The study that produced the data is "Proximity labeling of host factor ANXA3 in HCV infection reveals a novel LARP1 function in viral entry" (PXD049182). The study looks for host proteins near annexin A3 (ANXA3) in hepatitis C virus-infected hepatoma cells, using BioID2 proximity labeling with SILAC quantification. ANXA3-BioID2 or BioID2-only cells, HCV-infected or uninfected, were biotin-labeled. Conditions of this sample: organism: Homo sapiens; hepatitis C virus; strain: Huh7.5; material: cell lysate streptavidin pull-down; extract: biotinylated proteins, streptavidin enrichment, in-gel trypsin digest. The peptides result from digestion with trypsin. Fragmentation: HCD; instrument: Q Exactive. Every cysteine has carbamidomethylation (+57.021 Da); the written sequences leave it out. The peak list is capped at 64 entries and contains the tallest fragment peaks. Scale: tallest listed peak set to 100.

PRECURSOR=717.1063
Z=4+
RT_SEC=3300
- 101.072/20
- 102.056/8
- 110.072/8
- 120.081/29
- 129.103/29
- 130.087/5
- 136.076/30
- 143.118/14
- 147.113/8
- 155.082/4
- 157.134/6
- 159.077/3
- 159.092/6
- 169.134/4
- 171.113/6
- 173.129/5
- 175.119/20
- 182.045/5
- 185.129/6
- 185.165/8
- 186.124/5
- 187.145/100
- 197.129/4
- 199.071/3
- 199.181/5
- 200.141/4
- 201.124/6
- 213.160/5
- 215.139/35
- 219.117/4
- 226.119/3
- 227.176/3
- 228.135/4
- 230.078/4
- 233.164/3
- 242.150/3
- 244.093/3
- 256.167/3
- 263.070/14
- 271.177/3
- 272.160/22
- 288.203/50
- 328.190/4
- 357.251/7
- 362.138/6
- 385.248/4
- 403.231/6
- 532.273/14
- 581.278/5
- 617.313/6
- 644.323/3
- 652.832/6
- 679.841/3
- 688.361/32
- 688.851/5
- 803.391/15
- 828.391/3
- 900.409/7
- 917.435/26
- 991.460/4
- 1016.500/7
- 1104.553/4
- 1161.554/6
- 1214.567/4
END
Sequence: TLGLYGKDQQEAALVDM(+15.99)VNDGVEDLR
Confidence: 99%
Mass error: +3.4 ppm; Cleavages seen: 13 of 25; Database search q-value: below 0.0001; From protein: Glutathione S-transferase P (GSTP1, P09211); Location: 76-101; Observed mass: 2864.396 Da
Explained peaks:
101.072	Imm-Q
102.056	Imm-E
136.076	Imm-Y
143.118	internal-LG-CO
157.134	internal-AL-CO
171.113	internal-LG
175.119	y1
185.129	internal-AL
185.165	internal-LV-CO
186.124	internal-GK
187.145	a2
197.129	b2-H2O
213.160	internal-LV
215.139	b2
230.078	internal-ND
244.093	internal-DQ
256.167	internal-AAL
263.070	internal-DM(+15.99)
271.177	y2-NH3
272.160	b3
288.203	y2
328.190	internal-LVD
357.251	a4
362.138	internal-VDM(+15.99)
385.248	b4
403.231	y3
532.273	y4
617.313	b11++
644.323	b12-NH3++
652.832	b12++
679.841	b13-NH3++
688.361	y6
803.391	y7
900.409	y8-NH3
917.435	y8
1016.500	y9
1214.567	y11-CH4SO